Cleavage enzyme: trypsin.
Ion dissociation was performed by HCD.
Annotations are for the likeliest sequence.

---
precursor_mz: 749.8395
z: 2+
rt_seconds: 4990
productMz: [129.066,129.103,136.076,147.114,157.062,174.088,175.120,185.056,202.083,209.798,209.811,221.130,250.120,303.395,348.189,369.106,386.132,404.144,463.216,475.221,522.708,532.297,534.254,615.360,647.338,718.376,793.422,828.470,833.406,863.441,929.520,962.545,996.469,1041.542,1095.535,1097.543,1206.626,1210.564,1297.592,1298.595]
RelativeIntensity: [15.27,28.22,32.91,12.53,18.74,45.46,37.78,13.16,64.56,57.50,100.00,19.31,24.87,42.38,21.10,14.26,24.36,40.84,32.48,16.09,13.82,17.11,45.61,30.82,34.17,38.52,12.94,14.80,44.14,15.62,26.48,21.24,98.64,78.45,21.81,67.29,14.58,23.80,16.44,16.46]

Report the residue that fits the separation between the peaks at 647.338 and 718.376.
The distance between the peaks is 71.038, which fits the residue mass of alanine (A), 71.037.

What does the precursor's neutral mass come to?
A neutral mass of 1497.664 Da follows from (m/z − 1.00728) × 2.

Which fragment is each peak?
m/z 147.11: y1
m/z 348.19: y3
m/z 463.22: y4
m/z 534.25: y5
m/z 647.34: y6
m/z 718.38: y7
m/z 833.41: y8
m/z 996.47: y9
m/z 1095.54: y10
m/z 1210.56: y11
m/z 1297.59: y12
m/z 202.08: b2
m/z 404.14: b4
m/z 129.10: y1-H2O
m/z 185.06: b2-NH3
m/z 386.13: b4-H2O
m/z 174.09: a2
m/z 136.08: immonium Y
m/z 1298.60: y12 iso1

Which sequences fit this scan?
NSSDVYDALADNSK
Certainty: 99%
Competing matches: n/a

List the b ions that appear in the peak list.
b2 and b4.